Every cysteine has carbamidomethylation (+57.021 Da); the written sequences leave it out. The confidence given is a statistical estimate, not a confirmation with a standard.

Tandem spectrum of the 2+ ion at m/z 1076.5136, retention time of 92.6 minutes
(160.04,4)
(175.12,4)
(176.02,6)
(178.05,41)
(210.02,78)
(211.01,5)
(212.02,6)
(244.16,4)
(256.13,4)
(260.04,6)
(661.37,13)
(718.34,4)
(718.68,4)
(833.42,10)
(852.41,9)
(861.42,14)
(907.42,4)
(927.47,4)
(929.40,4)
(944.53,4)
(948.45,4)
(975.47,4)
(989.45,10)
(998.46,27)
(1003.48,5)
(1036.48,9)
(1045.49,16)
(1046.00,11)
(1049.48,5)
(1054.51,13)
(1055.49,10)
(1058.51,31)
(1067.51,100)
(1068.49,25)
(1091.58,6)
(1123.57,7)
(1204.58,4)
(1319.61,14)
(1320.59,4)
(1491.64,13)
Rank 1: AMLDQLMGTSRDGDTTRQR (0.90)
Mods: none | Elemental formula: C84H146N30O32S2 | Error: -1.6 ppm | Explained intensity: 36% | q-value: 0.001
Peak assignments: 175.12 (y1) | 661.37 (y5) | 833.42 (y7) | 948.45 (y8) | 861.42 (y15²⁺) | 975.47 (y17²⁺) | 1204.58 (b11) | 1319.61 (b12) | 1491.64 (b14) | 989.45 (b18²⁺) | 852.41 (y15-H2O²⁺) | 1067.51 (precursor-H2O²⁺)

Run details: Species in the dataset: Homo sapiens and Mus musculus. Proteins were digested with trypsin. MS instrument: Q Exactive.